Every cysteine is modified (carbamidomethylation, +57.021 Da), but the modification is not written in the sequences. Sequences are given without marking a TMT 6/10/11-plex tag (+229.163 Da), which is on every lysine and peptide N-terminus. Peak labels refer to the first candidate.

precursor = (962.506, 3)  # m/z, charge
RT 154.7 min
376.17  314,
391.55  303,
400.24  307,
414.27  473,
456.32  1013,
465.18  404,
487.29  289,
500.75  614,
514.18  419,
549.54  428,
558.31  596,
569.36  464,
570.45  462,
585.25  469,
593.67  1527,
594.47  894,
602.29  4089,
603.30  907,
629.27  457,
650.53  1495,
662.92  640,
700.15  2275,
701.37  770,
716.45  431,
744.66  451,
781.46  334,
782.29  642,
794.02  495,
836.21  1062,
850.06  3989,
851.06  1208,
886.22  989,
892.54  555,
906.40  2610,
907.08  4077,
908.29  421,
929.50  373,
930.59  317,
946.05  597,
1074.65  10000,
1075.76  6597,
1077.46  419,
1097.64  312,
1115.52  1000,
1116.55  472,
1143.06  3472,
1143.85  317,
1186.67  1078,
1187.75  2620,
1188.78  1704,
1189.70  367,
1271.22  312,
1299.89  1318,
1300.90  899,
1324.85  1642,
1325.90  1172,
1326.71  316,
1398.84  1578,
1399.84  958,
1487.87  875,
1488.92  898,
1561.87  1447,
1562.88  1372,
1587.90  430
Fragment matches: y11 = 1074.65, y11 M+1 = 1075.76, b4 = 602.29, b14(2+) = 850.06, y22(2+) = 1143.06, y12 = 1187.75, b15(2+) = 906.40, b12(2+) = 700.15, y12 M+1 = 1188.78, y13 = 1324.85, b12 = 1398.84, b11(2+) = 650.53, b13 = 1561.87, b13 M+1 = 1562.88, y13 M+1 = 1325.90, b10 = 1186.67, b9 = 1115.52, y17(2+) = 886.22, b12 M+1 = 1399.84, b4 M+1 = 603.30, y14 M+1 = 1488.92, y14 = 1487.87, y13(2+) = 662.92, b16-H2O(2+) = 946.05, y15(2+) = 794.02, b9 M+1 = 1116.55, y14(2+) = 744.66, y8 = 716.45, b7 = 929.50, b13(2+) = 781.46, b9-H2O = 1097.64, b3 = 487.29
Rank 1: GSLDPTEADAIVYHLPNFSGLLGGGR, highly likely, 90%
Mods: only the fixed ones; Matched intensity: 72%; Backbone bonds with an ion: 11 of 25; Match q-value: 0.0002; Neutral mass: 2884.496 Da; Residues whose order the peaks leave open: G1-L3, P5-E7, A8-D9, P16-F18, S19-R26

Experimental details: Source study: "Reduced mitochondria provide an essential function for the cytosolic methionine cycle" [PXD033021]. The sample analysed here came from Paratrimastix pyriformis. Sample details: material: cells; tmt channels: differential centrifugation subcellular fractions (LOPIT). The digest was prepared with trypsin. Fragmentation: CID; instrument: Orbitrap Fusion. The fragment scans are low resolution (about ±0.5 m/z).